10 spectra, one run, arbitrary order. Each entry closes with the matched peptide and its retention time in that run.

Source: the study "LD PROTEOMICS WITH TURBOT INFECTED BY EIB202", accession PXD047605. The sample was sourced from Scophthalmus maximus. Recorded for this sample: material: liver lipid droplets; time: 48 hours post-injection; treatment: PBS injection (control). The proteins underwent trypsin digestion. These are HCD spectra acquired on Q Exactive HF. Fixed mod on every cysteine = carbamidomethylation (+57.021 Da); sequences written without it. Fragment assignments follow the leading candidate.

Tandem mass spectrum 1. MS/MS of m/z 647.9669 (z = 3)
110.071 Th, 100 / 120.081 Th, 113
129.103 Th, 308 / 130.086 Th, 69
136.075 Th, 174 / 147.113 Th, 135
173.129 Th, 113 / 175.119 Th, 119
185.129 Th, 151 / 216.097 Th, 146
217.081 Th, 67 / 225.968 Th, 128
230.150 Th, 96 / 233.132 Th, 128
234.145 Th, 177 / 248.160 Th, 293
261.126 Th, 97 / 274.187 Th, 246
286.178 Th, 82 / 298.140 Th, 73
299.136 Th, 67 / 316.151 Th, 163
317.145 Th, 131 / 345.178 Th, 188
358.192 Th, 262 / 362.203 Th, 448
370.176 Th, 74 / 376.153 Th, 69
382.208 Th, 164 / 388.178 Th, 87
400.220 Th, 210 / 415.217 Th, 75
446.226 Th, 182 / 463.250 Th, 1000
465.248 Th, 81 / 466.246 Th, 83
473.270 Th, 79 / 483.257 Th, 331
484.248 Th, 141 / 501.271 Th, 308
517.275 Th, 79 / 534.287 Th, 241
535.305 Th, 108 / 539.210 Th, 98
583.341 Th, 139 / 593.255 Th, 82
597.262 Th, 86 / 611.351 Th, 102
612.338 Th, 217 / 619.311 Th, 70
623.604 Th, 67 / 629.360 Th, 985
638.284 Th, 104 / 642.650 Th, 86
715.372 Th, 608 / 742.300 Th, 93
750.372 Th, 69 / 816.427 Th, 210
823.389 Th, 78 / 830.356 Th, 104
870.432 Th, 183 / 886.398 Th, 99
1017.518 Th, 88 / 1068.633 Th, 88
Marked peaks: y6 715.37, y6++ 358.19, y2 274.19, y7 816.43, immonium Y 136.08, a2 233.13, y1 175.12, b5 638.28, b2 261.13, b3 376.15
Peptide: M[+15.9949]LDYVQGSSETPQTDVR (very strong)
Elution time: 22.1 minutes

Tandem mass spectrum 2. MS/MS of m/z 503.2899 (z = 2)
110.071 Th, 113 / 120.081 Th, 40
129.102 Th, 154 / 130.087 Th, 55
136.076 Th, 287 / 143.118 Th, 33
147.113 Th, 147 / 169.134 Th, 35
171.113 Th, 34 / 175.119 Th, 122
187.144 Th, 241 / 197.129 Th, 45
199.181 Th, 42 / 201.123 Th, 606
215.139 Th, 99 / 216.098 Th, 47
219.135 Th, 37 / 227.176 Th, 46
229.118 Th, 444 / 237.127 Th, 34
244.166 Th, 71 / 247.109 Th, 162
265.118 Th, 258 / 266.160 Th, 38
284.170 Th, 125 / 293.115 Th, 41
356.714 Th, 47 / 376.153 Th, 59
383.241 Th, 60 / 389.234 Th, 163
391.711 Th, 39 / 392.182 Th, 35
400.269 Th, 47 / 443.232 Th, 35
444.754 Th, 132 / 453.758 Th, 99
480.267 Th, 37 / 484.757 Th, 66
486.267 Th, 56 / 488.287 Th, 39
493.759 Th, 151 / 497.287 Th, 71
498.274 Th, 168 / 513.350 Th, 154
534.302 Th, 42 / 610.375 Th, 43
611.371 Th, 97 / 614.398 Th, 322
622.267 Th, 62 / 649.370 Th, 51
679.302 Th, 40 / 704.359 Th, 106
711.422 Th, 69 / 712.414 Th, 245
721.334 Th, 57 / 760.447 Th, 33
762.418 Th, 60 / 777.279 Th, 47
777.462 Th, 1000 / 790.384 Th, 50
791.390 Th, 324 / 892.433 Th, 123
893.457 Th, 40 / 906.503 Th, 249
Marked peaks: y6 777.46, a2 201.12, b2 229.12, y5 614.40, immonium Y 136.08, int(YT) 265.12, y7 906.50, int(TL-CO) 187.14, y6++ 389.23, int(YT-H2O) 247.11, y1-H2O 129.10, y4 513.35, y1 147.11, y7-H2O++ 444.75, int(TL) 215.14, y7++ 453.76, y2 244.17, y3-NH3 383.24, b6 762.42, y1-NH3 130.09, y3 400.27, int(TL-H2O) 197.13, int(YTLR) 534.30, int(EY) 293.12, b3 392.18
Peptide: VEYTLRPK (very strong)
Elution time: 9.6 minutes

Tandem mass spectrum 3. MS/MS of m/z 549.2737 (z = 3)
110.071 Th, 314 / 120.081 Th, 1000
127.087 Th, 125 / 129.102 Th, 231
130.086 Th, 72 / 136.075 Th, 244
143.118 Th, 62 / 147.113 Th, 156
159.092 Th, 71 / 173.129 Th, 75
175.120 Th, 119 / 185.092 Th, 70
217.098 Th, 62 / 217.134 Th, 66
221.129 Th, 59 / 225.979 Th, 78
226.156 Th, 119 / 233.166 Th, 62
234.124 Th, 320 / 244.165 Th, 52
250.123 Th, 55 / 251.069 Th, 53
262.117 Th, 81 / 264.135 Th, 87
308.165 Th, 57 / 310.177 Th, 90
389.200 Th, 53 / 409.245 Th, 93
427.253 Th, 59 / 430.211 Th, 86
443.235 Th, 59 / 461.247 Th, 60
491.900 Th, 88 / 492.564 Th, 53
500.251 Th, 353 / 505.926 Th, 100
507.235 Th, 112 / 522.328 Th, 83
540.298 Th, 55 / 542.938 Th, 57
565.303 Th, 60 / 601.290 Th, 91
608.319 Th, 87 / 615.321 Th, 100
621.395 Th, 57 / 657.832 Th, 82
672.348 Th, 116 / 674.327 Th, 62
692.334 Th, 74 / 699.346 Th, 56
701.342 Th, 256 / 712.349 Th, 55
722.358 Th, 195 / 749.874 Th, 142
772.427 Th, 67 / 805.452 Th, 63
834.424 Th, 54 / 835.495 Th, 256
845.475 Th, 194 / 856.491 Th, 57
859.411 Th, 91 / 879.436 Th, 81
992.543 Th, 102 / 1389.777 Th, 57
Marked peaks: immonium F 120.08, y13+++ 500.25, immonium H 110.07, y12++ 701.34, y6 722.36, y13++ 749.87, y1 175.12, y7 859.41, y10++ 601.29, y5 608.32, y7++ 430.21, y11++ 657.83, y12-H2O++ 692.33, a2 217.13, b6 674.33, y4 461.25, y4-H2O 443.24
Peptide: FPSLNDLHNFASQR (very strong)
Elution time: 47.8 minutes

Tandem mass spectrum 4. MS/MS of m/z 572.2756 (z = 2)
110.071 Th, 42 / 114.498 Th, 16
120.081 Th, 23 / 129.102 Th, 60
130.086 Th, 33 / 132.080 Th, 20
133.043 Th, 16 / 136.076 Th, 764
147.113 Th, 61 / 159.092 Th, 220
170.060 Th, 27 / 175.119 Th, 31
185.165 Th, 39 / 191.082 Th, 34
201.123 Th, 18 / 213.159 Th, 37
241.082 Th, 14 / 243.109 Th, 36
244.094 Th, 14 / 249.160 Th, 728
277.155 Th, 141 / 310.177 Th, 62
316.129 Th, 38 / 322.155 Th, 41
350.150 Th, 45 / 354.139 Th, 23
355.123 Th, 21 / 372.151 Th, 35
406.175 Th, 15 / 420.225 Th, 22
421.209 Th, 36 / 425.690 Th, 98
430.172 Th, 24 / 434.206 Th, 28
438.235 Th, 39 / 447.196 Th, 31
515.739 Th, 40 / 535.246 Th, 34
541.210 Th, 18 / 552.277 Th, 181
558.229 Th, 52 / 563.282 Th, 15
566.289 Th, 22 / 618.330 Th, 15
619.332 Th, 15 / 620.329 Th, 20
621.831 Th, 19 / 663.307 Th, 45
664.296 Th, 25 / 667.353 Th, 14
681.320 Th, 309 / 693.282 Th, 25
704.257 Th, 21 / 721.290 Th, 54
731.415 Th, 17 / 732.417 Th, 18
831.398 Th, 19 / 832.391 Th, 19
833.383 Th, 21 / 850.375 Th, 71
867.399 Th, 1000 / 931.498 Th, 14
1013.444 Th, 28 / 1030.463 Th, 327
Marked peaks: y6 867.40, immonium Y 136.08, a2 249.16, y7 1030.46, y5 681.32, immonium W 159.09, y4 552.28, b2 277.16, y6-NH3++ 425.69, y6-NH3 850.38, y2 310.18, y1 147.11, y1-H2O 129.10, int(WENQ) 558.23, int(YW) 350.15, y5-H2O 663.31, int(YW-CO) 322.16, y7++ 515.74, y3 438.24, int(WE) 316.13, y3-NH3 421.21, int(NQ) 243.11, int(ENQ) 372.15, y4-NH3 535.25, y1-NH3 130.09, y6++ 434.21, y7-NH3 1013.44, y5-NH3 664.30, int(WEN) 430.17, int(ENQ-H2O) 354.14, y3-H2O 420.23, int(NQY) 406.18, int(EN) 244.09
Peptide: IYWENQYK (very strong)
Elution time: 22.6 minutes

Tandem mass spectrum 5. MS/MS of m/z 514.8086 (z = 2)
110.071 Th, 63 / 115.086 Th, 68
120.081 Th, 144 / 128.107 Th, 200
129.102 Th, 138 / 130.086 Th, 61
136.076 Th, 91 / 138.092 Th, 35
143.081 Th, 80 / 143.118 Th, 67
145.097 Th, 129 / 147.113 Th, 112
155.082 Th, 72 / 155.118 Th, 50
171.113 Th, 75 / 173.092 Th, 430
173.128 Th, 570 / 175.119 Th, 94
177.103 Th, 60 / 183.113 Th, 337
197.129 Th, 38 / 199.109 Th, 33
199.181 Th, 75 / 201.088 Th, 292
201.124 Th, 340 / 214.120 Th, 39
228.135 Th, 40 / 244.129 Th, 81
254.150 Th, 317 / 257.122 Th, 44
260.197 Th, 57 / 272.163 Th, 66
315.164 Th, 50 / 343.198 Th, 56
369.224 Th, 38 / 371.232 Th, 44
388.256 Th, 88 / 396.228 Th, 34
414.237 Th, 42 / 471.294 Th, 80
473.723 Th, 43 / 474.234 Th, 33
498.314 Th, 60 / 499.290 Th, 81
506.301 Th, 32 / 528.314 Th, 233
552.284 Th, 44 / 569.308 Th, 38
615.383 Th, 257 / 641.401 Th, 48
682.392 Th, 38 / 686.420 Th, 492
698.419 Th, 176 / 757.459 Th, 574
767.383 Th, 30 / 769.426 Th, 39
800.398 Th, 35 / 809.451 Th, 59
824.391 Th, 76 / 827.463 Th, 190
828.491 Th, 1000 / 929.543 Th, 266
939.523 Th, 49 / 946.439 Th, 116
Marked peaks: y8 828.49, y7 757.46, a2 173.13, y6 686.42, int(TA) 173.09, b2 201.12, b2-H2O 183.11, b3-H2O 254.15, y9 929.54, y5 615.38, y1-H2O 129.10, int(TA-CO) 145.10, y1 147.11, y3 388.26, y4-NH3 499.29, int(TAA) 244.13, int(AA) 143.08, int(AV) 171.11, int(TA-H2O) 155.08, int(AA-CO) 115.09, int(AV-CO) 143.12, b3 272.16, y1-NH3 130.09, y2 260.20, b4 343.20, int(TAAA) 315.16, y3-NH3 371.23, int(QQ) 257.12, b5 414.24, int(VQ) 228.14, b8 769.43, int(AAA) 214.12, b5-H2O 396.23, precursor-NH3++ 506.30
Peptide: VTAAAVQQLK (very strong)
Likely interfering peptide: AEEGLGPNIK/2 at m/z 514.27, with b2 201.09, y4 471.29, y5 528.31, y6 641.40, y7 698.42, y8 827.46
Elution time: 14.7 minutes

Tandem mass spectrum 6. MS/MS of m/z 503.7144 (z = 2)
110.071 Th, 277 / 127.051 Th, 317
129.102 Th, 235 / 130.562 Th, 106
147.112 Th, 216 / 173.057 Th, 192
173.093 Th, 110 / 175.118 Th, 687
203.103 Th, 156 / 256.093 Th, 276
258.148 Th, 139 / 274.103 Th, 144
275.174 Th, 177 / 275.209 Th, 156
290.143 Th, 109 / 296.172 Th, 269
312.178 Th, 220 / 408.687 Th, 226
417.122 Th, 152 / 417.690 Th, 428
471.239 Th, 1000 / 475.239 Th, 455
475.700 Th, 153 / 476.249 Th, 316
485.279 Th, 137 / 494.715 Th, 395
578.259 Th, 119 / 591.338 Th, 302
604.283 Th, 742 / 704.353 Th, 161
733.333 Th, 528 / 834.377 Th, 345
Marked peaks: y4 604.28, y1 175.12, y5 733.33, y3 475.24, y6++ 417.69, precursor-H2O++ 494.72, y6 834.38, immonium H 110.07, b3-H2O 256.09, y6-H2O++ 408.69, y2 312.18, b2 173.06, b3 274.10
Peptide: GDTEEYHR (very strong)
Elution time: 4.6 minutes

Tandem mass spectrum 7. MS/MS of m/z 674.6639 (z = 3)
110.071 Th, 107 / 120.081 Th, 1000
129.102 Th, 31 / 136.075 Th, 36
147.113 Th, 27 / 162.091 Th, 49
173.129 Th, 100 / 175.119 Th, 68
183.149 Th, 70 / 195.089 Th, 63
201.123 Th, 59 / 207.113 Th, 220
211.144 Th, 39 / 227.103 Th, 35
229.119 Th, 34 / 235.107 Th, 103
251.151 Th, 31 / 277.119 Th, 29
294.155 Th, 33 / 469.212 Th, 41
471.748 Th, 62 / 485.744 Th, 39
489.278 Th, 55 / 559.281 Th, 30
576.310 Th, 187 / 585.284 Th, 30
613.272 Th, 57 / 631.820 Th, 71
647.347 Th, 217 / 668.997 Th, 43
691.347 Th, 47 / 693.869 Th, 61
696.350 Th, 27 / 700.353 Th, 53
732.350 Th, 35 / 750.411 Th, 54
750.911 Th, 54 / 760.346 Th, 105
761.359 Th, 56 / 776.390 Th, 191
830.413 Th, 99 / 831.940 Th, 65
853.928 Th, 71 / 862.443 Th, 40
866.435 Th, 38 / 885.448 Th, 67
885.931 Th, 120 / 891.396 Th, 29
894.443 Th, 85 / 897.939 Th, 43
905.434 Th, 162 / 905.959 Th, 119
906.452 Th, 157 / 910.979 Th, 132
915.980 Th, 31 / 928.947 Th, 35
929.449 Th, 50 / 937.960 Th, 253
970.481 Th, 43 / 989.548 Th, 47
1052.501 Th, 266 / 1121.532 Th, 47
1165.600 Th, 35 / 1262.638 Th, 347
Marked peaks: immonium F 120.08, y11 1262.64, y9 1052.50, y16++ 937.96, a2 207.11, y6 647.35, y7 776.39, y5 576.31, y8 905.43, y16-CH4SO++ M+1 906.45, y15-NH3++ 885.93, y16-CH4SO++ 905.96, immonium H 110.07, b6 760.35, b2 235.11, int(TV-CO) 173.13, y14++ 830.41, y15++ 894.44, y11++ 631.82, int(PI-CO) 183.15, y1 175.12, int(TV) 201.12, y4 489.28, y12++ 700.35, y16-NH3++ 929.45, y12-H2O++ 691.35, b8 970.48, y15-CH4SO++ 862.44, int(PI) 211.14, b8++ 485.74, a6 732.35, y16-H2O++ 928.95, int(LH) 251.15, b9++ 559.28, int(FE) 277.12, b6-CH4SO 696.35
Peptide: FSQM[+15.9949]LHPIFEEASNTVR (very strong)
Elution time: 38.7 minutes

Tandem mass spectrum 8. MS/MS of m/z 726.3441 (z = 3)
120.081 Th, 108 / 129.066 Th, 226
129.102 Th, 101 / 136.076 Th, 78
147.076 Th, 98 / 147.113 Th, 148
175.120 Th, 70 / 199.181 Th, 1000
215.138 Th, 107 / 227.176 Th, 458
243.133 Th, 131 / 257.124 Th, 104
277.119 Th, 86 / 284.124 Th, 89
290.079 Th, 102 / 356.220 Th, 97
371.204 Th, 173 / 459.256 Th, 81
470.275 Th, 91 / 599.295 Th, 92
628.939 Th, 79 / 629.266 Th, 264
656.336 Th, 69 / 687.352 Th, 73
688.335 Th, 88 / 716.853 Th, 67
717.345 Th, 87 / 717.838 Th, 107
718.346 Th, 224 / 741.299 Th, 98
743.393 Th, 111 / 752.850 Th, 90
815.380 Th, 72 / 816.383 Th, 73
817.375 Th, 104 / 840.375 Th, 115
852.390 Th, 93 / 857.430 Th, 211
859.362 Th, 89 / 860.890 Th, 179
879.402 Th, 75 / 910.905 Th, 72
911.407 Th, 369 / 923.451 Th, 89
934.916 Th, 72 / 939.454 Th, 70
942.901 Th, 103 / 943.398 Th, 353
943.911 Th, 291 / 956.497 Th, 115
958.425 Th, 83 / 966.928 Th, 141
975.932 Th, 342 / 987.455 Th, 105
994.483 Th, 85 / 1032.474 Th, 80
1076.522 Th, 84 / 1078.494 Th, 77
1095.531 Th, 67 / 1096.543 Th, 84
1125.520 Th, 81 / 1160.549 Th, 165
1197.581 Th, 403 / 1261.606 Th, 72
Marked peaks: a2 199.18, b2 227.18, y16++ 911.41, y17++ 975.93, y7 857.43, y15++ 860.89, y3 371.20, y10 1160.55, y1 147.11, y17-H2O++ 966.93, y8 956.50, y6 743.39, y14++ 817.38, y1-H2O 129.10, b3 356.22, y4 470.28, y13++ 752.85, y12++ 688.34, y18++ 1032.47, y11 1261.61
Peptide: LLETSEENTGM[+15.9949]VNSWVSHK (very strong)
Likely interfering peptide: ELLTAAETYPNTK/2 at m/z 725.88, with b2 243.13, y4 459.26, y8 923.45, y9 994.48, y10 1095.53
Elution time: 28.2 minutes

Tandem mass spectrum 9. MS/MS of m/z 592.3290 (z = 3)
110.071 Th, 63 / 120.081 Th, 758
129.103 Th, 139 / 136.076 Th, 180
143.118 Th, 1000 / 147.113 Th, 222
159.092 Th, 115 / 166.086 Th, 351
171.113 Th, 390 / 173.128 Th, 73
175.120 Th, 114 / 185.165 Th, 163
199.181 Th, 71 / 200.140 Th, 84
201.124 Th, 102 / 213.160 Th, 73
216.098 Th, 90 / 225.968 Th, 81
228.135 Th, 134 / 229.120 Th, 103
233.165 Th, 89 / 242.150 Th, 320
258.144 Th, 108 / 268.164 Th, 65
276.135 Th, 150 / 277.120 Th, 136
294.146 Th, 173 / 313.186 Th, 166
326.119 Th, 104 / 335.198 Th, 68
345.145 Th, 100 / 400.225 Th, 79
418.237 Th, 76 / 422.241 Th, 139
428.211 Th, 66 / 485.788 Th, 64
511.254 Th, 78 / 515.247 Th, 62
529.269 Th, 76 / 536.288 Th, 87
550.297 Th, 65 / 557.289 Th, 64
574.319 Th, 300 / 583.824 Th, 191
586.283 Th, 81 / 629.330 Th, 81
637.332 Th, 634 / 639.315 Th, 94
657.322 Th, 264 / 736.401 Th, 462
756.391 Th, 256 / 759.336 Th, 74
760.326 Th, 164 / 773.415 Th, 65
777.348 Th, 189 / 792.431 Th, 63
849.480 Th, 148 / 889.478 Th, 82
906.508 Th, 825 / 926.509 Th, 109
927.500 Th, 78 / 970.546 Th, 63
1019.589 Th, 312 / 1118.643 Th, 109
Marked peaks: a2 143.12, y8 906.51, immonium F 120.08, y5 637.33, y6 736.40, b2 171.11, b3 242.15, y9 1019.59, b7 657.32, b8 756.39, y1 147.11, b4 313.19, int(VL-CO) 185.17, int(QF) 276.14, y7 849.48, y3 422.24, y1-H2O 129.10, int(QV) 228.14, b10 926.51, y10 1118.64, y2-NH3 258.14, b7-H2O 639.32, int(SQ) 216.10, int(QV-CO) 200.14, y8-NH3 889.48, a7 629.33, b5 400.23, b6-H2O 511.25, b6 529.27, int(VL) 213.16, y4 550.30
Peptide: AVAASEQVLGLVSQFQK (very strong)
Elution time: 66.3 minutes

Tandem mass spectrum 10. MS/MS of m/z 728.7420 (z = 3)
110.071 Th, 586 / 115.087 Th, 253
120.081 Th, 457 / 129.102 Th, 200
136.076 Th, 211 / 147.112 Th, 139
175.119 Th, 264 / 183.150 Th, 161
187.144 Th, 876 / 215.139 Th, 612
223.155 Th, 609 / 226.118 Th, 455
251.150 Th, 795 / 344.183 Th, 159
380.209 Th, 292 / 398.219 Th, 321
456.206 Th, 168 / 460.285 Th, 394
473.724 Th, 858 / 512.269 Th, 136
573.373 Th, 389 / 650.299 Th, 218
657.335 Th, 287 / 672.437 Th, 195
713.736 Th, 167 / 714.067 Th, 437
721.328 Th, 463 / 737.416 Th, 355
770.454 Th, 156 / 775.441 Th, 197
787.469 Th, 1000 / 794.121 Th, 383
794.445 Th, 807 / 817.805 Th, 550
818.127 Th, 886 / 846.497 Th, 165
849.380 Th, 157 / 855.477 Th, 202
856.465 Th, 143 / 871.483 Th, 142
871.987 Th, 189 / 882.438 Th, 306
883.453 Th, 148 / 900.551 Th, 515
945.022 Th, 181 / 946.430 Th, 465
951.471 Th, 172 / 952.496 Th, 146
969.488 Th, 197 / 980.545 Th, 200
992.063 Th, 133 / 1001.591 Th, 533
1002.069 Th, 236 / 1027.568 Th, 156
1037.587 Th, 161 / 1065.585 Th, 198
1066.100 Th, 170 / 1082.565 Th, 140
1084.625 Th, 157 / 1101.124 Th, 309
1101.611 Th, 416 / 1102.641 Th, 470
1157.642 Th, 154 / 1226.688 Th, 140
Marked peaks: y7 787.47, a2 187.14, b2 215.14, y9 1001.59, y8 900.55, y10 1102.64, y4 460.29, y5 573.37, y1 175.12, b10 969.49, y6 672.44, b10-H2O 951.47, b3 344.18, y10-H2O 1084.63, y15++ 770.45, b11 1082.57, b5-H2O 512.27
Peptide: TLESVDPLGGLTTIDVLTAIR (very strong)
Elution time: 84.2 minutes